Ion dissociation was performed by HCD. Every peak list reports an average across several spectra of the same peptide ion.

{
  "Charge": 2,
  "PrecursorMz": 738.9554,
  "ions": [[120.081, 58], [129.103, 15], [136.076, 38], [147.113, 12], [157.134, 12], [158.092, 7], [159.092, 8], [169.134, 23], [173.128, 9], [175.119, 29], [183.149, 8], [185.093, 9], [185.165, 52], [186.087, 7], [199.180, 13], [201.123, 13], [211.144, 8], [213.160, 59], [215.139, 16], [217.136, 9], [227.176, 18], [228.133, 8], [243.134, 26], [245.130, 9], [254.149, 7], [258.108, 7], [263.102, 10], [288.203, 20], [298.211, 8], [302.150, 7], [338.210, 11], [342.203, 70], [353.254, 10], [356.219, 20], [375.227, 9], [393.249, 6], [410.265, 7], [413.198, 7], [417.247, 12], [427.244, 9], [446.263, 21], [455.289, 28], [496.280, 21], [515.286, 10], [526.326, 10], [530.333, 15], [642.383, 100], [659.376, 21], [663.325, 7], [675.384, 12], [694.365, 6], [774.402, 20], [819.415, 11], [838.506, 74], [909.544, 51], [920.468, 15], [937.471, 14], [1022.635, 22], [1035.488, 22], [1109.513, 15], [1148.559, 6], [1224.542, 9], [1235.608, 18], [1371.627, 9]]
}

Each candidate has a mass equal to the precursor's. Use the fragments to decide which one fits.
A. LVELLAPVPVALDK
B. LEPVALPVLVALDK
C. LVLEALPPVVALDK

Option: A; peptide: LVELLAPVPVALDK.

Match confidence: 0.99
Marked peaks: 642.383 y6, 838.506 y8, 342.203 b3, 213.160 b2, 185.165 a2, 909.544 y9, 455.289 b4, 243.134 int(EL), 1022.635 y10, 496.280 int(PVALD), 446.263 y4, 356.219 int(ELL), 227.176 int(LL), 215.139 int(EL-CO), 129.103 y1-H2O, 199.180 int(LL-CO), 147.113 y1, 338.210 int(ELL-H2O), 375.227 y3, 298.211 int(LLA), 393.249 int(PVPV)